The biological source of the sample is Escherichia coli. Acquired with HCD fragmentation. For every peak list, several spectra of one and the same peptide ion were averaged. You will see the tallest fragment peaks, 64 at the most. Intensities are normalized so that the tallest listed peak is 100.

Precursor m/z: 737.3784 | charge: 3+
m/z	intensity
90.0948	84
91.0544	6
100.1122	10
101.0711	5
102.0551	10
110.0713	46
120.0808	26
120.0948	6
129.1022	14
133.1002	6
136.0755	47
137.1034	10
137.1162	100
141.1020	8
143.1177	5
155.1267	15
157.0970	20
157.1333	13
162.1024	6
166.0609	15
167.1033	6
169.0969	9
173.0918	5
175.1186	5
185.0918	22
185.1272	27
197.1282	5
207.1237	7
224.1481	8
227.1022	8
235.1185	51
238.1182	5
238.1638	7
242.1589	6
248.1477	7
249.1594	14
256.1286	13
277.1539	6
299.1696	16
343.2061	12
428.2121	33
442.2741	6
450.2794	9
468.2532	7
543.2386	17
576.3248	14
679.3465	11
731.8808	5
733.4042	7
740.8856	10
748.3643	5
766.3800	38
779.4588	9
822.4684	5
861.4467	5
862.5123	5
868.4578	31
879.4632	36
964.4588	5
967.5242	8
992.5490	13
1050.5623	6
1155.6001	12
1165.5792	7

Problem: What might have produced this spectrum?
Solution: PHTKFESEVYILSK[Label:13C(6)15N(2)]DEGGR[Label:13C(6)15N(4)]
Estimated probability: 99%

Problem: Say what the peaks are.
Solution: 185.1272 = y(1) +R[Label:13C(6)15N(4)], 299.1696 = y(3) +GG, 428.2121 = y(4) +E, 543.2386 = y(5) +D, 679.3465 = y(6) +K[Label:13C(6)15N(2)], 766.3800 = y(7) +S, 879.4632 = y(8) +L, 992.5490 = y(9) +I, 1155.6001 = y(10) +Y, 235.1185 = b(2) +PH, 748.3643 = y(7)-H2O, 861.4467 = y(8)-H2O, 207.1237 = a(2), 102.0551 = immonium E, 110.0713 = immonium H, 120.0808 = immonium F, 136.0755 = immonium Y

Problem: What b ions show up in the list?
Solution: b2.

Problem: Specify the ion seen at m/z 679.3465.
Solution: The peak at m/z 679.3465 comes from y(6), that is, the last 6 residues (KDEGGR), charge 1+.

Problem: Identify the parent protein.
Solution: Elongation factor Tu 2 (tufB, P0CE48), residues 301 to 319; number of other genes with the same peptide: 1.

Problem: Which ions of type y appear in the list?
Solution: y1, y3, y4, y5, y6, y7, y8, y9 and y10.